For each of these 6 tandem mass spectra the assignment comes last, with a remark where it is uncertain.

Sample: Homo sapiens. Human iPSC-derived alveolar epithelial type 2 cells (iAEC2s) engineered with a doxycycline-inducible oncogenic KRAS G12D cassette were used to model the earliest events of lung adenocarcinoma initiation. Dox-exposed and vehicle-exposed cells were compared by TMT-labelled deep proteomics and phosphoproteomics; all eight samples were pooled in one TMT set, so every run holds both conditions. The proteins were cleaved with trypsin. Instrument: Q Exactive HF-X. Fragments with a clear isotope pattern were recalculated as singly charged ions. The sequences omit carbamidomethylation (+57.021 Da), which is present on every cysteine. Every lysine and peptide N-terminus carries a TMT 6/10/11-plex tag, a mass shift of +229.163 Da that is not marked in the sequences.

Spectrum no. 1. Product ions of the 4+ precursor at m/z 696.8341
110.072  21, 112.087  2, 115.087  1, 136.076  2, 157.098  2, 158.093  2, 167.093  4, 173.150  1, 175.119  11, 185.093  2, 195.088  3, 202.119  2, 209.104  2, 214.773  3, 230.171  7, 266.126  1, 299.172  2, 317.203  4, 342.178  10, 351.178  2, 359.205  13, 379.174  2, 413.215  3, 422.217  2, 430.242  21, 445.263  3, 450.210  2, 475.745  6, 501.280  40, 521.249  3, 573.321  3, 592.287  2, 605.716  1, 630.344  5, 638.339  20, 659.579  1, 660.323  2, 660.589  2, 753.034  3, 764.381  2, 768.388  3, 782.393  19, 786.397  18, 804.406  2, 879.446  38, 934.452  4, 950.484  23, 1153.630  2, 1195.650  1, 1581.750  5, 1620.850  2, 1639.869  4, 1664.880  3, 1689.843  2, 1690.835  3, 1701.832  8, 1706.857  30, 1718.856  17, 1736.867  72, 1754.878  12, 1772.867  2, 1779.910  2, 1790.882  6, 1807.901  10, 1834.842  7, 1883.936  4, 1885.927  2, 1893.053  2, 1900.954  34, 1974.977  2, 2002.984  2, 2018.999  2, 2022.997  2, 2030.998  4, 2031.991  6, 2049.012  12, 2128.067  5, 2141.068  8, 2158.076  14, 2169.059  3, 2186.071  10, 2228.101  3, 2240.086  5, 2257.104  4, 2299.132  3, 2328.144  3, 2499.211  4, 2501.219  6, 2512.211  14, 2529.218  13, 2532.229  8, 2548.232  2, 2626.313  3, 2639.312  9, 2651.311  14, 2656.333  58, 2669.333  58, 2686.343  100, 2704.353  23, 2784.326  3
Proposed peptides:
  SQGAGSS[Phospho]PRRPQGGSDAPSGHAAPSR: leaning, 75%
  SQGAGS[Phospho]SPRRPQGGSDAPSGHAAPSR: doubtful, 15%
  SQGAGSSPRRPQGGS[Phospho]DAPSGHAAPSR: doubtful, 5%
These differ only in where the modification sits.
Labelled peaks (best match):
- 1736.867: b16-H3PO4
- 501.280: y5
- 879.446: y9
- 1900.954: y19
- 950.484: y10
- 430.242: y4
- 110.072: immonium H
- 638.339: y6
- 782.393: y8
- 786.397: b7-H3PO4
- 2512.211: b25-H3PO4
- 359.205: y3
- 2049.012: b20-H3PO4
- 175.119: y1
- 342.178: y3-NH3
- 1807.901: b17-H3PO4
- 2186.071: b21-H3PO4
- 1834.842: b16
- 230.171: intact tag
- 475.745: y10++
- 630.344: b5
- 317.203: b1
- 2257.104: b22-H3PO4
- 1883.936: y19-NH3
- 167.093: GH-CO internal
- 2328.144: b23-H3PO4
- 521.249: PSGHAA internal
- 2784.326: precursor
- 573.321: b4
- 445.263: b2
- 413.215: y4-NH3
- 195.088: GH internal
- 450.210: PSGHA internal
- 209.104: HA internal
- 112.087: immonium R-NH3
- 157.098: PS-CO internal
- 185.093: PS internal
- 158.093: y1-NH3
- 379.174: PSGH internal
- 764.381: y8-H2O
- 266.126: GHA internal
- 1195.650: b10-H3PO4

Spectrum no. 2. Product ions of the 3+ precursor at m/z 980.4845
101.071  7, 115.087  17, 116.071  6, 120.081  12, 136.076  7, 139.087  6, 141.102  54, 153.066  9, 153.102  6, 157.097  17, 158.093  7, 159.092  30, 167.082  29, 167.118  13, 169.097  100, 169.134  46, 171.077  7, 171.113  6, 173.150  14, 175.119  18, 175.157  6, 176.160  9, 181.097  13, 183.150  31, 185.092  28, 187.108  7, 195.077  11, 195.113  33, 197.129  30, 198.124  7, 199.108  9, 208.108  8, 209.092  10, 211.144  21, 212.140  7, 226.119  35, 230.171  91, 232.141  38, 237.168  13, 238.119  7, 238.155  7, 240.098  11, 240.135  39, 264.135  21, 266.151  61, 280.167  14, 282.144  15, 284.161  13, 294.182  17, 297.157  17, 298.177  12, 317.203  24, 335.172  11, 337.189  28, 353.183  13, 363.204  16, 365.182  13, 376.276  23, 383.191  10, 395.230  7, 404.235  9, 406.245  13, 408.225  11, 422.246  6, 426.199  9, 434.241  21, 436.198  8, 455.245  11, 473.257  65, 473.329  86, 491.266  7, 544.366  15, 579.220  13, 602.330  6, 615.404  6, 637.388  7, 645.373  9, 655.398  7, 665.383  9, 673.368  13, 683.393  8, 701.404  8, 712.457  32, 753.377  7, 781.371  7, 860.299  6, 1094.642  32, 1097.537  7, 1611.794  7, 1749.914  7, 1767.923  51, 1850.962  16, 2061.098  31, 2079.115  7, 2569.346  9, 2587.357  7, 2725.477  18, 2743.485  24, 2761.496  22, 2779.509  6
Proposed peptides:
  SSS[Phospho]PIPLT[Phospho]PSKEGSAVFAGFEGR: fairly confident, 90%
Modifications: phosphorylation on S3 and phosphorylation on T8
Error: +1.1 ppm
Labelled peaks:
- 230.171: intact tag
- 473.257: b3-H3PO4
- 1767.923: y15
- 232.141: y2
- 2061.098: y18-H3PO4
- 317.203: b1
- 175.119: y1
- 1850.962: y16-H3PO4
- 181.097: y3++
- 120.081: immonium F
- 383.191: y7-H2O++
- 404.235: b2
- 683.393: b5-H3PO4
- 1749.914: y15-H2O
- 1097.537: y11
- 158.093: y1-NH3
- 781.371: b5
- 753.377: a5

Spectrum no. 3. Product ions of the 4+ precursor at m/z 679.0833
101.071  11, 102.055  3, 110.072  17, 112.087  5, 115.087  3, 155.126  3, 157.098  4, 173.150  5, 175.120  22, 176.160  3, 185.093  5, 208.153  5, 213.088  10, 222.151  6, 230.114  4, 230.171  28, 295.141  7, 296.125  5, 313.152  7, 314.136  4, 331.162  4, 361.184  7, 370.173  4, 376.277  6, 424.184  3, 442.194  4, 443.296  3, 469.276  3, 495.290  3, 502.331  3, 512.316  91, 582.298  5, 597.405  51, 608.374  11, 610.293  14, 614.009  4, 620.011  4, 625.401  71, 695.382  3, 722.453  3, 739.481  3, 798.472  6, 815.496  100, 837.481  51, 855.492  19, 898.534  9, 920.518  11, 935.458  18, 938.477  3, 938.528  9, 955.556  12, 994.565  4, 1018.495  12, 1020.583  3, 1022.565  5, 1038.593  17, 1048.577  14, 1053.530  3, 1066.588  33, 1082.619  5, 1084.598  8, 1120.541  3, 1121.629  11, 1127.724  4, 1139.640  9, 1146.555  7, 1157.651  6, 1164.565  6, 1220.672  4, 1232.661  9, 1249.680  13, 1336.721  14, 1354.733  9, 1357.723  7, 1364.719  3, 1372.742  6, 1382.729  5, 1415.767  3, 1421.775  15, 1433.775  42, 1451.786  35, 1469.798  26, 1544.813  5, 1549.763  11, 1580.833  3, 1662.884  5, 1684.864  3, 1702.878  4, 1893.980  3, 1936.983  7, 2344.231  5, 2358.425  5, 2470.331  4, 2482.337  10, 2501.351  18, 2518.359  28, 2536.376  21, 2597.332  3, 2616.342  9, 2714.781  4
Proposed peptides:
  RGS[Phospho]LPDTQPSQGPST[Phospho]PKGER: leaning, 80%
  RGS[Phospho]LPDTQPSQGPS[Phospho]TPKGER: doubtful, 10%
  RGS[Phospho]LPDTQPS[Phospho]QGPSTPKGER: doubtful, 5%
These differ only in where the modification sits.
Labelled peaks (best match):
- 815.496: y5
- 512.316: b3-H3PO4
- 625.401: b4-H3PO4
- 837.481: b6-H3PO4
- 1451.786: y12-H3PO4
- 1066.588: b8-H3PO4
- 230.171: intact tag
- 175.120: y1
- 935.458: b6
- 610.293: b3
- 1018.495: b7-H2O
- 101.071: immonium Q
- 1549.763: y12
- 213.088: PD internal
- 1139.640: y9-H3PO4
- 898.534: y6-H3PO4
- 1354.733: y11-H3PO4
- 938.528: b7-H3PO4
- 1146.555: b8-H2O
- 361.184: y3
- 313.152: QPS internal
- 295.141: QPS-H2O internal
- 222.151: b2++
- 798.472: y5-NH3
- 1164.565: b8
- 185.093: PS internal
- 1082.619: y8-H3PO4
- 112.087: immonium R-NH3
- 296.125: PDT-H2O internal
- 582.298: a3
- 442.194: PDTQ internal
- 314.136: PDT internal
- 370.173: PSQG internal
- 157.098: PS-CO internal
- 230.114: TQ internal
- 443.296: b2
- 722.453: b5-H3PO4
- 102.055: immonium E

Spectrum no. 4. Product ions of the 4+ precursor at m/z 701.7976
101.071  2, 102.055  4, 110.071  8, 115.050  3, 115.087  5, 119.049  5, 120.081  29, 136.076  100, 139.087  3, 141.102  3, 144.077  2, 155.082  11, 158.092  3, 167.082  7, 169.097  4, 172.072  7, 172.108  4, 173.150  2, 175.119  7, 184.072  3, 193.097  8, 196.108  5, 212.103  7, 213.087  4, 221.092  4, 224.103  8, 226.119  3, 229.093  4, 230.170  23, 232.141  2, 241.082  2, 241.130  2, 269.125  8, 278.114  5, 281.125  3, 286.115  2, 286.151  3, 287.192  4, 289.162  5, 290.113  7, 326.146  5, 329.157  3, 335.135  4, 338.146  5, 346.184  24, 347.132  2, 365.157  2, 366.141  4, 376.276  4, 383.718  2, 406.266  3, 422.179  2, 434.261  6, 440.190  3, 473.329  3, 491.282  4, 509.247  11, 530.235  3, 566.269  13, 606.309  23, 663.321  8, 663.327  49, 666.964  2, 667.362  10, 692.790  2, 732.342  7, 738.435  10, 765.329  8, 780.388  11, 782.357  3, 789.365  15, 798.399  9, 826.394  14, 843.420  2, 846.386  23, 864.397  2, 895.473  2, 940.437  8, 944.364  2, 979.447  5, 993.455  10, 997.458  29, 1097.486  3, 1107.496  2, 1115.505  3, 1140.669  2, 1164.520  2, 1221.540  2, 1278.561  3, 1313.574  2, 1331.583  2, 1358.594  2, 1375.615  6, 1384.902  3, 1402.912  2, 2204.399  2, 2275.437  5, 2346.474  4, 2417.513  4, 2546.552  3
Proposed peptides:
  GFGDGYNGYGGGPGGGNFGGS[Phospho]PGYGGGR: confident, 99%
Modifications: phosphorylation on S21
Error: -0.1 ppm
Labelled peaks:
- 136.076: immonium Y
- 663.327: b5
- 120.081: immonium F
- 997.458: b8
- 346.184: y4
- 606.309: b4
- 846.386: y10-H3PO4
- 230.170: intact tag
- 789.365: y9-H3PO4
- 826.394: b6
- 566.269: y6
- 155.082: GP internal
- 509.247: y5
- 993.455: y11-H3PO4
- 798.399: a6
- 193.097: GY-CO internal
- 269.125: GGGP internal
- 940.437: b7
- 663.321: y7
- 172.072: NG internal
- 175.119: y1
- 732.342: y8-H3PO4
- 212.103: GGP internal
- 1375.615: y16-H3PO4
- 434.261: b2
- 289.162: y3
- 278.114: YN internal
- 979.447: b8-H2O
- 287.192: b1
- 491.282: b3
- 335.135: GYN internal
- 229.093: GGN internal
- 221.092: GY internal
- 329.157: y4-NH3
- 158.092: y1-NH3
- 530.235: PGGGNF internal
- 1278.561: y15-H3PO4
- 115.050: GG internal
- 406.266: a2
- 286.115: GGGN internal
- 144.077: NG-CO internal
- 1221.540: y14-H3PO4
- 1164.520: y13-H3PO4
- 1313.574: b12-H2O
- 944.364: y10
- 232.141: y2
- 1107.496: y12-H3PO4
- 1331.583: b12

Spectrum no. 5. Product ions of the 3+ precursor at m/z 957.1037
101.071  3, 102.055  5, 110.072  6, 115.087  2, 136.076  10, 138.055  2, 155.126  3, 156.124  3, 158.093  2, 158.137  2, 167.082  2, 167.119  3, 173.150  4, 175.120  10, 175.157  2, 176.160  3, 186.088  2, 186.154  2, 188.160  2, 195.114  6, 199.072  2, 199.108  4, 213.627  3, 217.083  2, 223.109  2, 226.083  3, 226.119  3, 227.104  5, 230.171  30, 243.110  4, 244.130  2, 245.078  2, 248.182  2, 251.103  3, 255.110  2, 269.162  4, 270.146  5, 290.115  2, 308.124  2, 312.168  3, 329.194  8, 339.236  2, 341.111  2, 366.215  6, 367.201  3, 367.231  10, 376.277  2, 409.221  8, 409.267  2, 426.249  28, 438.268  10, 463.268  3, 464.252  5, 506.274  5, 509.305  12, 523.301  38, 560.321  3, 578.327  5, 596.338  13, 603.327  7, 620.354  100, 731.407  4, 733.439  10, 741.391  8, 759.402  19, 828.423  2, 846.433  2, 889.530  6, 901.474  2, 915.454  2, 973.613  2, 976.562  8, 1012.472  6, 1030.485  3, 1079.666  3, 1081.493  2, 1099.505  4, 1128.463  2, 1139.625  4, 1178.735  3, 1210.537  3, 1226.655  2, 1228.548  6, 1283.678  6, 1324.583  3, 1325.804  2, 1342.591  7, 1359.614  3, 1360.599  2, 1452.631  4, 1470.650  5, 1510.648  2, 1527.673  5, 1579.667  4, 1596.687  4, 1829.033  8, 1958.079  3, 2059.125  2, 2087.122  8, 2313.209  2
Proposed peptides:
  HAASYSS[Phospho]DSENQGSYSGVIPPPPGR: fairly confident, 90%
Modifications: phosphorylation on S7
Error: -0.9 ppm
Labelled peaks:
- 620.354: y6
- 523.301: y5
- 230.171: intact tag
- 426.249: y4
- 759.402: b5
- 596.338: b4
- 509.305: b3
- 733.439: y7
- 175.120: y1
- 367.231: b1
- 136.076: immonium Y
- 438.268: b2
- 329.194: y3
- 409.221: y4-NH3
- 976.562: y10
- 741.391: b5-H2O
- 603.327: y6-NH3
- 889.530: y9
- 1283.678: y13
- 195.114: PP internal
- 110.072: immonium H
- 102.055: immonium E
- 506.274: y5-NH3
- 578.327: b4-H2O
- 731.407: a5
- 243.110: NQ internal
- 1139.625: y11
- 312.168: y3-NH3
- 1030.485: b8-H3PO4
- 101.071: immonium Q
- 167.119: PP-CO internal
- 213.627: y4++
- 226.119: SGV-H2O internal
- 251.103: SY internal
- 339.236: a1
- 846.433: b6
- 915.454: b7-H3PO4
- 199.072: SE-H2O internal
- 1226.655: y12
- 290.115: GSY-H2O internal
- 244.130: SGV internal
- 217.083: SE internal
- 223.109: SY-CO internal
- 158.093: y1-NH3
- 308.124: GSY internal
- 1128.463: b8
- 186.088: QG internal
- 1360.599: b11-H3PO4
- 828.423: b6-H2O

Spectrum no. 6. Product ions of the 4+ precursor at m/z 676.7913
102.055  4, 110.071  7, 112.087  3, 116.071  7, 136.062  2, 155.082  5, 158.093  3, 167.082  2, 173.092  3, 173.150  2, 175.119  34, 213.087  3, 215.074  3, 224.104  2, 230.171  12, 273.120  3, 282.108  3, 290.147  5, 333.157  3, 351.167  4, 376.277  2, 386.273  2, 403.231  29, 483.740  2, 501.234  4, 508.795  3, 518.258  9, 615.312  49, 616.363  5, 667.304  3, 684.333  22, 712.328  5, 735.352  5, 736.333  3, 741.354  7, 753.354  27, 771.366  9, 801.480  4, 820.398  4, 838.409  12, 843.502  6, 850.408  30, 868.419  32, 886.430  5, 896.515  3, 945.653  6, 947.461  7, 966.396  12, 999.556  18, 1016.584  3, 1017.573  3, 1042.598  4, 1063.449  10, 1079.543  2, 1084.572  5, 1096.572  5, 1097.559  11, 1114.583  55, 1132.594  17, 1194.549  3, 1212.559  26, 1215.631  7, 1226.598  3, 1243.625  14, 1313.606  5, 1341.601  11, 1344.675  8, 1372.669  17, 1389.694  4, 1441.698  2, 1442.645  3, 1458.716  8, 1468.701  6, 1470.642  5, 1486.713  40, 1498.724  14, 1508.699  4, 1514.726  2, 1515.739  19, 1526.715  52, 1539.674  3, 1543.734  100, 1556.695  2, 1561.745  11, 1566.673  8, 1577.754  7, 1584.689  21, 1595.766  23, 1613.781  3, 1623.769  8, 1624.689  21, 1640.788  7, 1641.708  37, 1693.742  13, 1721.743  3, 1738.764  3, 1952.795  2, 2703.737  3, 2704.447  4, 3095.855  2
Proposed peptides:
  RTEARS[Phospho]SDEENGPPSS[Phospho]PDLDR: leaning, 70%
  RTEARSS[Phospho]DEENGPPSS[Phospho]PDLDR: doubtful, 25%
These differ only in where the modification sits.
Labelled peaks (best match):
- 1543.734: b12-H3PO4
- 1114.583: b8-H3PO4
- 615.312: y5
- 1486.713: b11-H3PO4
- 1641.708: b12
- 175.119: y1
- 868.419: y8-H3PO4
- 403.231: y3
- 1212.559: b8
- 684.333: y6-H3PO4
- 1584.689: b11
- 1624.689: b12-NH3
- 999.556: b7-H3PO4
- 1372.669: b10-H3PO4
- 1243.625: b9-H3PO4
- 230.171: intact tag
- 966.396: y8
- 1341.601: b9
- 1063.449: y9
- 771.366: y7-H3PO4
- 518.258: y4
- 1566.673: b11-H2O
- 1640.788: b13-H3PO4
- 843.502: b5
- 1470.642: b10
- 616.363: b3
- 155.082: GP internal
- 290.147: y2
- 1313.606: a9
- 102.055: immonium E
- 501.234: y4-NH3
- 213.087: PD internal
- 158.093: y1-NH3
- 1738.764: b13
- 112.087: immonium R-NH3
- 1194.549: b8-H2O
- 1442.645: a10
- 273.120: y2-NH3
- 1721.743: b13-NH3
- 386.273: b1
- 1556.695: a11